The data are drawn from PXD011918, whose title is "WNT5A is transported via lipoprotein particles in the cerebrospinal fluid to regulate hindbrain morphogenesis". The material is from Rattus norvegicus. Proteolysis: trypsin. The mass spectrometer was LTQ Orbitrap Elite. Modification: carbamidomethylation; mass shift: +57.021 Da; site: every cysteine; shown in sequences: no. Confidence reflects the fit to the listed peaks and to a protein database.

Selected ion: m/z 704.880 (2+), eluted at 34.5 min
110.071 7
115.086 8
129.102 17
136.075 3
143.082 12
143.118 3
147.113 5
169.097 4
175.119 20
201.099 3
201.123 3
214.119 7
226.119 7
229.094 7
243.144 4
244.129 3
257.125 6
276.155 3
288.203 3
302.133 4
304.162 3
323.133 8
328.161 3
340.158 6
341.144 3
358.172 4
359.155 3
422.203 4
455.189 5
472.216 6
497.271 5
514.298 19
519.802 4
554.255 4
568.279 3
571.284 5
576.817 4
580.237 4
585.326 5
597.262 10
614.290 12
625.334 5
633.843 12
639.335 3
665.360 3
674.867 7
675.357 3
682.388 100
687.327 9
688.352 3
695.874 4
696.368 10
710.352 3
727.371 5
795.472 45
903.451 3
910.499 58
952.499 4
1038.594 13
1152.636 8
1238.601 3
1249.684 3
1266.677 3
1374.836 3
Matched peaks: 175.119 y1 +R, 304.162 y2 +E, 514.298 y4 +PI, 682.388 y6 +PA, 795.472 y7 +L, 910.499 y8 +D, 1038.594 y9 +K, 519.802 y9²⁺, 1152.636 y10 +N, 576.817 y10²⁺, 1266.677 y11 +N, 633.843 y11²⁺, 143.082 b1 +[+43.0058]-V, 257.125 b2 +N, 614.290 b5 +NKD, 727.371 b6 +L, 497.271 y4-NH3, 665.360 y6-NH3, 625.334 y11-NH3²⁺, 597.262 b5-NH3, 710.352 b6-NH3, 115.086 a1, 695.874 parent-H2O²⁺, 696.368 parent-NH3²⁺, 169.097 internal PA, 201.099 internal NN-CO, 229.094 internal NN, 243.144 internal NK, 244.129 internal KD, 358.172 internal NKD, 472.216 internal NNKD
Peptide call: [+43.0058]-VNNKDLPAPIER 90%
Share of listed intensity explained: 72% | Bonds covered: 9 of 11 | Observed mass: 1407.745 Da